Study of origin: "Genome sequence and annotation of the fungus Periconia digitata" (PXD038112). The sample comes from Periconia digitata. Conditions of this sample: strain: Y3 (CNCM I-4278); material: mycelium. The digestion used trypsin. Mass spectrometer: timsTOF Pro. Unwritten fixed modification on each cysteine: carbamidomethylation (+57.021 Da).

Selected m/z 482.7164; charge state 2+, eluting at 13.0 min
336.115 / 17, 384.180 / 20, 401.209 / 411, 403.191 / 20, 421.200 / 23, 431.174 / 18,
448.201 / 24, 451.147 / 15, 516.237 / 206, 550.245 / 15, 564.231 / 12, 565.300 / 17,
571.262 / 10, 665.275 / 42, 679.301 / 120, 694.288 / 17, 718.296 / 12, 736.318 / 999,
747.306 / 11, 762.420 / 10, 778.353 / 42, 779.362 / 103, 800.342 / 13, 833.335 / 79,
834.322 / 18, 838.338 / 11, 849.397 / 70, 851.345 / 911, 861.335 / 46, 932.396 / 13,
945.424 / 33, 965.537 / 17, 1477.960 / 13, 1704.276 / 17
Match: LDGYDPER, secure
Mods: none
Elemental formula: C41H61N11O16
Calculated monoisotopic mass: 963.4298 Da
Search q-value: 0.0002
Measured neutral mass: 963.418 Da
Fragment matches: 736.32 is y(6), 851.35 is y(7), 401.21 is y(3), 516.24 is y(4), 679.30 is y(5), 833.34 is y(7)-H2O, 384.18 is y(3)-NH3, 834.32 is y(7)-NH3, 336.12 is internal-DGY, 564.23 is b(5), 718.30 is y(6)-H2O